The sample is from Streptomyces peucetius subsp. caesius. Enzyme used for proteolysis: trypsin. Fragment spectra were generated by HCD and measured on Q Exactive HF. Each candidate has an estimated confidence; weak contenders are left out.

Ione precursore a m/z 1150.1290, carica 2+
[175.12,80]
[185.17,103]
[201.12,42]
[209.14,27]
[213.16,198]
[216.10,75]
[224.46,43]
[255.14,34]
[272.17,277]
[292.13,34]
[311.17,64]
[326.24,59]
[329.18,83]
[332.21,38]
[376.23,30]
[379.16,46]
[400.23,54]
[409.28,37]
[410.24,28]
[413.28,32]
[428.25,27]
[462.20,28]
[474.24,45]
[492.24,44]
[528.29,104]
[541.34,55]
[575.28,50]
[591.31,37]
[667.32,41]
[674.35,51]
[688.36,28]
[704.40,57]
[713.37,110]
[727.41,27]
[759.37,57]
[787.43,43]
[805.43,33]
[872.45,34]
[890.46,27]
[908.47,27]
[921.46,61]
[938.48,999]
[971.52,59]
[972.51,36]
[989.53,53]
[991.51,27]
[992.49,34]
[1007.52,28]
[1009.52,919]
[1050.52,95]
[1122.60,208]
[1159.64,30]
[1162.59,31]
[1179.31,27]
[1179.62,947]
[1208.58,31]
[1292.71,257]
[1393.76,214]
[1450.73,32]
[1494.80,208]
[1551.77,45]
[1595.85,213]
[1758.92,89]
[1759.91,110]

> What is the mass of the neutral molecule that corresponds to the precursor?
Result 2298.243 Da; calc: (m/z − 1.00728) × 2.

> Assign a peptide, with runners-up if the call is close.
LVLSQYTTTLGIAPQGQGAQPR, almost certain, 99%

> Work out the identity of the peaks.
y1 at 175.12, a2 at 185.17, int LS at 201.12, b2 at 213.16, int SQ at 216.10, y2-NH3 at 255.14, y2 at 272.17, int QY at 292.13, int LSQ-H2O at 311.17, b3 at 326.24, int LSQ at 329.18, int SQY at 379.16, y3 at 400.23, int IAPQ at 410.24, b4 at 413.28, int VLSQ at 428.25, int LSQY at 492.24, y5 at 528.29, b5 at 541.34, b6 at 704.40, y7 at 713.37, b7-H2O at 787.43, y9-NH3 at 921.46, y9 at 938.48, b9-H2O at 989.53, y10-NH3 at 992.49, y10 at 1009.52, y11 at 1122.60, b11-H2O at 1159.64, y12-NH3 at 1162.59, y12 at 1179.62, y13 at 1292.71, y14 at 1393.76, y15 at 1494.80, y16 at 1595.85, y17 at 1758.92, y17+i at 1759.91

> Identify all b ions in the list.
b2, b3, b4, b5 and b6.

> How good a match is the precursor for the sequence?
theoretical_mz=1150.1239; error=+4.5 ppm.

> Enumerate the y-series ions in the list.
y1, y2, y3, y5, y7, y9, y10, y11, y12, y13, y14, y15, y16 and y17.

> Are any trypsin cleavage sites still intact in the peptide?
Zero.